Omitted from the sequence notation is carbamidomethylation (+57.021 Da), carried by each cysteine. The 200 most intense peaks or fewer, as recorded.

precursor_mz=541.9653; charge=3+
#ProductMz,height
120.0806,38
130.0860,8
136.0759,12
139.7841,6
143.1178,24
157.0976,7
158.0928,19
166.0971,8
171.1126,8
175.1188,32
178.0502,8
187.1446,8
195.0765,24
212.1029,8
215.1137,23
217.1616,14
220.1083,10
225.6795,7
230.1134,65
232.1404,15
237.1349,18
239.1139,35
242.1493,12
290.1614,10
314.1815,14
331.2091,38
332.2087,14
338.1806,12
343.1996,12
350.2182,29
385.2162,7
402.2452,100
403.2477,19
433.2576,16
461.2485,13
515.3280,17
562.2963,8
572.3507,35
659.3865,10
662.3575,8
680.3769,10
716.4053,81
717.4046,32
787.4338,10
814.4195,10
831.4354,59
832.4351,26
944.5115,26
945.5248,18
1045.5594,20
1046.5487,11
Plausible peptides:
1. TQLVHTLN(deam)GSGLAVGR (0.99)
Modified residues: deamidation on N8 | Theoretical neutral mass: 1622.8740 Da | Matched intensity: 79% | Measured neutral mass: 1622.874 Da | Order taken from the database: T1-Q2, V4-H5
Assignments:
143.1178 int(GL-CO)
157.0976 int(VG)
158.0928 y1-NH3
171.1126 int(GL)
175.1188 y1
212.1029 b2-H2O
215.1137 y2-NH3
230.1134 b2
232.1404 y2
237.1349 int(VH)
239.1139 int(HT)
242.1493 int(QL)
290.1614 b5++
314.1815 y3-NH3
331.2091 y3
338.1806 int(VHT)
343.1996 b3
350.2182 int(LVH)
385.2162 y4-NH3
402.2452 y4
403.2477 y4 M+1
515.3280 y5
562.2963 b5-NH3
572.3507 y6
659.3865 y7
662.3575 b6-H2O
680.3769 b6
716.4053 y8
717.4046 y8 M+1
814.4195 y9-NH3
831.4354 y9
832.4351 y9 M+1
944.5115 y10
1045.5594 y11

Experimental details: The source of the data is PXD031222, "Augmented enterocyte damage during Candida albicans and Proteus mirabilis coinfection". Organisms in this study: Candida albicans and Proteus mirabilis HI4320. The peptides come from proteins digested with trypsin. MS used: Q Exactive HF.